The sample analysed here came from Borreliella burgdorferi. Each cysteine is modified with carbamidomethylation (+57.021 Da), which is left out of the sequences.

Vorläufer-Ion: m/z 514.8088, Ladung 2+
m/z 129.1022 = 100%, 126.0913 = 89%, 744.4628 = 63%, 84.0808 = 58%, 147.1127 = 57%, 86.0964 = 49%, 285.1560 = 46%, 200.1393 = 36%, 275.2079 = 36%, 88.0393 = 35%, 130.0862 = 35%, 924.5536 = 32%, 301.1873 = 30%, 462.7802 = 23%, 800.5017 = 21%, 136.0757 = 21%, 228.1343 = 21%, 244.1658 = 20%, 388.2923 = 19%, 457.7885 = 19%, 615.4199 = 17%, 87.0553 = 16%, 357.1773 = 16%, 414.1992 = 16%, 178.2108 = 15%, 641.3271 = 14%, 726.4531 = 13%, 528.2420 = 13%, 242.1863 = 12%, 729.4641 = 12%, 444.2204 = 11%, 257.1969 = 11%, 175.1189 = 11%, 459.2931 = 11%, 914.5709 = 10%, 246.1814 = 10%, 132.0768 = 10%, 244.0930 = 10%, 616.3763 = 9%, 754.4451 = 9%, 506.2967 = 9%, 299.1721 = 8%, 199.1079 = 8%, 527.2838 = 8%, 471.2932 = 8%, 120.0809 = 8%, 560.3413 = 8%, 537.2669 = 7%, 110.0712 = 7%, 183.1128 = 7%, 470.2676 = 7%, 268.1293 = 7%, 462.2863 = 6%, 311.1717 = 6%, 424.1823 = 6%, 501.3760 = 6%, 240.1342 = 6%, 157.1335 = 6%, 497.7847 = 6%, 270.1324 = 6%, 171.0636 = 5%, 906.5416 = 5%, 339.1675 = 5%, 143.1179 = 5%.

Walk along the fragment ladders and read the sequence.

At charge 2+, a precursor m/z of 514.8088 gives a neutral mass of 1027.603 Da.

Take water plus a proton (19.018) as the start and read the y series from the C-terminus:
y1 147.1127: +128.0949 = K
y2 275.2079: +128.0952 = K
y3 388.2923: +113.0844 = L/I
y4 501.3760: +113.0837 = L/I
y5 615.4199: +114.0439 = N
y6 744.4628: +129.0429 = E
Gap from the last y ion to MH+: 284.15 = possibly Q + R (order not shown)

Reading from the N-terminal end, the b series starts at a proton (1.007):
b2 285.1560: +284.1487 = possibly Q + R (order not shown)
b3 414.1992: +129.0432 = E
b4 528.2420: +114.0428 = N
b5 641.3271: +113.0851 = L/I
Delta mass, final b ion to full peptide (MH+ minus water): 369.27 = an unresolved gap

Putting the steps together: <gap 284.1487>ENLLKK. This is not a full sequence. Leu and Ile weigh the same, so both are written L.

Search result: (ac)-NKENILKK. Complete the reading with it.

284.1487: (ac)-NK, 284.148 by calculation
Calculated mass 1027.603 Da; observed 1027.603 Da.

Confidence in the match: 99%
Peak annotations: 84.08 = immonium K-17 | 86.10 = immonium L/I | 87.06 = immonium N | 129.10 = y1-18 | 130.09 = y1-17 | 147.11 = y1 | 257.20 = y2-18 | 268.13 = b2-17 | 275.21 = y2 | 285.16 = b2 | 339.17 = int. ENI-18 | 357.18 = int. ENI | 388.29 = y3 | 414.20 = b3 | 470.27 = int. ENIL | 501.38 = y4 | 506.30 = precursor-17^2+ | 528.24 = b4 | 615.42 = y5 | 641.33 = b5 | 726.45 = y6-18 | 744.46 = y6